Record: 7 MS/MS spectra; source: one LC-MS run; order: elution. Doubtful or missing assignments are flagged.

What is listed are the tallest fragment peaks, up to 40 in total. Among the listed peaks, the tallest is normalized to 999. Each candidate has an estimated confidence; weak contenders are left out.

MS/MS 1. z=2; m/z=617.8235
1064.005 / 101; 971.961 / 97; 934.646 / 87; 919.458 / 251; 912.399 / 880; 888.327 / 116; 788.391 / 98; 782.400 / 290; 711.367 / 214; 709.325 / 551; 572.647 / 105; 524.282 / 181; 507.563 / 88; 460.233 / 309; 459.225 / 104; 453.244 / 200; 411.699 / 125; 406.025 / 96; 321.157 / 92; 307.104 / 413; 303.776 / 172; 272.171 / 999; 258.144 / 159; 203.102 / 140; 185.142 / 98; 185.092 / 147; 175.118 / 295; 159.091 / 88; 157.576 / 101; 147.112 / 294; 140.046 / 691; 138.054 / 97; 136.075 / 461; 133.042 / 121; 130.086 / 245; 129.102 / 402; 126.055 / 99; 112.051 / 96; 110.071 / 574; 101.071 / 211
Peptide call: TTIHAYTATQK (near certain, 99%)
Matched intensity: 42%
Backbone bonds with an ion: 6 of 10
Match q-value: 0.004
Peak labels: {"imm. H": 110.07, "imm. Y": 136.08, "y1-18": 129.10, "y8^2+": 460.23, "y1": 147.11, "y7": 782.40, "y8": 919.46, "y1-17": 130.09, "y6": 711.37, "imm. Q": 101.07, "b4": 453.24, "b5": 524.28, "y2-17": 258.14, "b2-18": 185.09, "b2": 203.10, "b7": 788.39}

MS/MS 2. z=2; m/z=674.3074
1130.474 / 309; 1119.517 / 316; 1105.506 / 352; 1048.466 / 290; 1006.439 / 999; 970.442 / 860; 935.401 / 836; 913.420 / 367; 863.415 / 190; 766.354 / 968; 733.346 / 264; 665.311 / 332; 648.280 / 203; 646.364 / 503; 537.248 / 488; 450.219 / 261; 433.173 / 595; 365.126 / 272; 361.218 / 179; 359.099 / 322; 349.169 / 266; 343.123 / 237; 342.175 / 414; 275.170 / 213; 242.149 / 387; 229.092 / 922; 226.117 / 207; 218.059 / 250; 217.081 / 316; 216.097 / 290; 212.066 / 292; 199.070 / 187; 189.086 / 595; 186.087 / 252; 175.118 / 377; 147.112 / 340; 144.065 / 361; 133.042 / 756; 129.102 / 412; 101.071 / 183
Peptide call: NNLASDEQDSVR (near certain, 99%)
Matched intensity: 30%
Backbone bonds with an ion: 6 of 11
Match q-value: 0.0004
Peak labels: {"y9": 1006.44, "b2": 229.09, "y8": 935.40, "b3": 342.18, "y1": 175.12, "y10": 1119.52, "b2-17": 212.07, "y6": 733.35, "imm. Q": 101.07, "y3": 361.22}

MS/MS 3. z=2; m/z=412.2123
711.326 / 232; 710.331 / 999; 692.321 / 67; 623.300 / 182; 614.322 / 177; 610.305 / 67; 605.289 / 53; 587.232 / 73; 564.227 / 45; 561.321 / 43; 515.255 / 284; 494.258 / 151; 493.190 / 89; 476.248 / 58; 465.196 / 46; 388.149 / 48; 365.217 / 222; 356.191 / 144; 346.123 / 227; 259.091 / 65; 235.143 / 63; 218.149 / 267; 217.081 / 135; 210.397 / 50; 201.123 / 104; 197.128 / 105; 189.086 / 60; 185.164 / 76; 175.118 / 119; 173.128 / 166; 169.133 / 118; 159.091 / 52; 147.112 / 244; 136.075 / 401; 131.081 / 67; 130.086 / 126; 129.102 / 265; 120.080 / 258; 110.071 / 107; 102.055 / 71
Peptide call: ISEEFAK (near certain, 99%)
Matched intensity: 62%
Backbone bonds with an ion: 6 of 6
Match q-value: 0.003
Peak labels: {"y6": 710.33, "y2": 218.15, "y1-18": 129.10, "imm. F": 120.08, "y1": 147.11, "internal SEE": 346.12, "y3": 365.22, "y5": 623.30, "a2": 173.13, "y4": 494.26, "internal SE": 217.08, "y1-17": 130.09, "b2": 201.12, "internal SEEF": 493.19, "imm. E": 102.06, "y6-18": 692.32, "internal EE": 259.09, "internal SE-28": 189.09, "y4-18": 476.25, "y5-18": 605.29}

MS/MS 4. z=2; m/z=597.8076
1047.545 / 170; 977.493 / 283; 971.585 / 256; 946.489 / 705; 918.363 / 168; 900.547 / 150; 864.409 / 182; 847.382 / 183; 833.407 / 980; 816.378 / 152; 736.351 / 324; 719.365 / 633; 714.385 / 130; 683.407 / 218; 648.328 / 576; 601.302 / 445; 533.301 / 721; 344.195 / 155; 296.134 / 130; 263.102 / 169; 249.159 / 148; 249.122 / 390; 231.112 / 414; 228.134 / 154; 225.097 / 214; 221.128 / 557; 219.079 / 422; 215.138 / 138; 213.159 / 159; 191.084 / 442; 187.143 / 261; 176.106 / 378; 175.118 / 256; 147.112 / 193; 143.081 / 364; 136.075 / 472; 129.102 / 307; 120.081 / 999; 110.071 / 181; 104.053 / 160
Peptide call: FTLNADGTSLR (near certain, 99%)
Matched intensity: 54%
Backbone bonds with an ion: 7 of 10
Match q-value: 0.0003
Peak labels: {"imm. F": 120.08, "y8": 833.41, "y5": 533.30, "y9": 946.49, "y7": 719.37, "y6": 648.33, "a2": 221.13, "b2-18": 231.11, "b2": 249.12, "internal TL-28": 187.14, "y1": 175.12, "y10": 1047.55, "b3-18": 344.20, "internal LN": 228.13, "y8-17": 816.38, "internal TL": 215.14}

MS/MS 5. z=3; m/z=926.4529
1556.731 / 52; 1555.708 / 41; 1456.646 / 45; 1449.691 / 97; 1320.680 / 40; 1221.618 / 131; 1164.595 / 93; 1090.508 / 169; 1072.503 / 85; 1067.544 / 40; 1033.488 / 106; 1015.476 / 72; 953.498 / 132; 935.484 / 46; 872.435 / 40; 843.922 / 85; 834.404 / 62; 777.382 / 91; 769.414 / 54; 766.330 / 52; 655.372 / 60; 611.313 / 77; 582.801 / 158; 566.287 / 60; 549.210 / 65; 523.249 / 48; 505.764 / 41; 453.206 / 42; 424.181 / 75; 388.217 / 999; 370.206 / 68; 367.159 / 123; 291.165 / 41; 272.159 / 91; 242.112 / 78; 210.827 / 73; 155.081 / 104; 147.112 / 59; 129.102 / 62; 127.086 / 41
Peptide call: GPSGPP(ox)GSNGPLGPPGDVGPGGPSGGPGLPGSK (long shot, 30%)
Peak labels: {"y4": 388.22, "y14^2+": 582.80, "y11": 953.50, "y15": 1221.62, "internal PPGD": 367.16, "b2": 155.08, "y14": 1164.60, "y20^2+": 843.92, "b3": 242.11, "y15^2+": 611.31, "y4-18": 370.21, "y1-18": 129.10, "y7": 655.37, "y1": 147.11, "y9": 769.41, "b18": 1556.73, "internal PPGDVG": 523.25, "y11-18": 935.48, "internal PGGPSG": 453.21, "y3": 291.17, "a2": 127.09, "y12^2+": 505.76, "y21^2+": 872.44, "y16": 1320.68, "y13": 1067.54}

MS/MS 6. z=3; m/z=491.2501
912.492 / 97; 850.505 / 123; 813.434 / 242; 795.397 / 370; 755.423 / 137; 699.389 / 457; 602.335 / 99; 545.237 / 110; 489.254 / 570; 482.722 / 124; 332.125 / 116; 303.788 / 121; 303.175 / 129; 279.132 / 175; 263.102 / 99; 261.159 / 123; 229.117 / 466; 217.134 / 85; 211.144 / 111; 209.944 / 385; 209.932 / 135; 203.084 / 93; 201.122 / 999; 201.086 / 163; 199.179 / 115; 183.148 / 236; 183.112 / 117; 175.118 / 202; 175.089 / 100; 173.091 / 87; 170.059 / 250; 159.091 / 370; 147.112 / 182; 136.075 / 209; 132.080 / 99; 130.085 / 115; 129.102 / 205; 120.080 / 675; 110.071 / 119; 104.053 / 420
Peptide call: DLMAEVNPIWQR (near certain, 99%)
Matched intensity: 55%
Backbone bonds with an ion: 8 of 11
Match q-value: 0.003
Peak labels: {"a2": 201.12, "y3": 489.25, "b2": 229.12, "y5": 699.39, "imm. M": 104.05, "imm. W": 159.09, "y6": 813.43, "internal PI-28": 183.15, "y1": 175.12, "internal AE": 201.09, "y2": 303.18, "internal MAE": 332.13, "internal PI": 211.14, "internal MA-28": 175.09, "y4": 602.34, "y7": 912.49, "internal MA": 203.08, "internal AE-28": 173.09}

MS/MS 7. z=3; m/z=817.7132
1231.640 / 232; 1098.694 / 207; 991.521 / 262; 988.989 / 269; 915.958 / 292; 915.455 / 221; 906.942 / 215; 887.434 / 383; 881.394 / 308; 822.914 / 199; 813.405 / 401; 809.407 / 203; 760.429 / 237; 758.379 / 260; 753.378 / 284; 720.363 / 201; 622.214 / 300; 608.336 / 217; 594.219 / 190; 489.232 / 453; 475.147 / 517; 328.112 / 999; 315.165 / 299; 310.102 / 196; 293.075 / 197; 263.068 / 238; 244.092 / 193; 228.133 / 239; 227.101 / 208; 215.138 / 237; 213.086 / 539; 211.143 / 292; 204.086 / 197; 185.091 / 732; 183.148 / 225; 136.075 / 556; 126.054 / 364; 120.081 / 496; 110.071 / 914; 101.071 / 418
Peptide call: DPDM(ox)FWDFITLRPETTHQVS (toss-up, 60%)
Peak labels: {"b3": 328.11, "imm. H": 110.07, "a2": 185.09, "b2": 213.09, "b4": 475.15, "imm. F": 120.08, "imm. Q": 101.07, "y14-18^2+": 813.41, "y8-17": 881.39, "b5": 622.21, "y3-18": 315.17, "y15^2+ isotope": 915.96, "y16^2+": 988.99, "internal QV": 228.13, "internal DM(ox)": 263.07, "internal IT": 215.14, "y15^2+": 915.46, "y15-17^2+": 906.94, "internal PE": 227.10, "b3-18": 310.10, "a5": 594.22}

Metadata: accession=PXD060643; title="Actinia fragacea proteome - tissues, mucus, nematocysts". Origin (species): Actinia fragacea. The sample: extract: SDT buffer protein extract, trypsin digest. For digestion, trypsin was used. Measured on Q Exactive HF (HCD).